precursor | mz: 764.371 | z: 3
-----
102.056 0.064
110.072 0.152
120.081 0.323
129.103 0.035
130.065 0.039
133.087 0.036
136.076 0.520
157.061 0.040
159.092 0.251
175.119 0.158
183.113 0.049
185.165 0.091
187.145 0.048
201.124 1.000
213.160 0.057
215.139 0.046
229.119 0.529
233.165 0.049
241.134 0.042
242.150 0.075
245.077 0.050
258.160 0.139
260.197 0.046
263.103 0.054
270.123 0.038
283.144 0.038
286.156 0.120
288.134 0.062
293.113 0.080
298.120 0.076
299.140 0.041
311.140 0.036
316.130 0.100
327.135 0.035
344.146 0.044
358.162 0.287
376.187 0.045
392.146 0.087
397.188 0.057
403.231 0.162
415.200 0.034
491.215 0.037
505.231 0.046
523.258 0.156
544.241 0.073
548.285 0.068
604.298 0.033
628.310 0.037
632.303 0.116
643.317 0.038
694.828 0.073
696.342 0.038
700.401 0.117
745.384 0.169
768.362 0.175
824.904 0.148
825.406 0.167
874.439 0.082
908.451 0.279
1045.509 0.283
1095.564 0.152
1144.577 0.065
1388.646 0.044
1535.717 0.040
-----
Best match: DLEWVIFDEVHYINDVER
Chance of being right: 99%
Competing matches: none
Mods: none; Theoretical neutral mass: 2290.0906 Da; Source protein: Superkiller complex protein 2 (SKIC2, Q15477); Species: Homo sapiens; Measured neutral mass: 2290.091 Da; Order not shown by the fragments: D1-L2, D8-E9, N14-D15, V16-E17
Matched peaks: y1 (175.12) | y3 (403.23) | y5 (632.30) | y6 (745.38) | y7 (908.45) | y8 (1045.51) | y8++ (523.26) | y9 (1144.58) | y11 (1388.65) | y11++ (694.83) | y12 (1535.72) | y12++ (768.36) | y13++ (824.90) | y14++ (874.44) | b2 (229.12) | b3 (358.16) | b4 (544.24) | y10-H2O++ (628.31) | a2 (201.12) | VI-CO internal (185.17) | VI internal (213.16) | DE internal (245.08) | WV-CO internal (258.16) | FD internal (263.10) | WV internal (286.16) | EW-CO internal (288.13) | EW-H2O internal (298.12) | EW internal (316.13) | DEV internal (344.15) | IFD internal (376.19) | FDE internal (392.15) | EWV-H2O internal (397.19) | EWV internal (415.20) | FDEV internal (491.22) | IFDE internal (505.23) | immonium E (102.06) | immonium H (110.07) | immonium F (120.08) | immonium Y (136.08) | immonium W (159.09) | y13++ M+1 (825.41)

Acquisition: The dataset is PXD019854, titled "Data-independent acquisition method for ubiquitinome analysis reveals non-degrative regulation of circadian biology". The origin of the sample is Homo sapiens. The study develops a data-independent acquisition workflow for antibody-enriched diGly (ubiquitin remnant) peptides and applies it to TNF signaling and the circadian ubiquitinome in human cell lines. Recorded for this sample: strain: U2OS; material: cells; treatment: MG132 (proteasome inhibitor); dose: 10 µM; time: 4 h; medium: DMEM with 10% fetal bovine serum; extract: diGly (K-ε-GG) antibody enrichment; fraction: pool P2. The enzyme used for digestion was trypsin. The mass spectrometer used was Q Exactive, with HCD as the fragmentation method.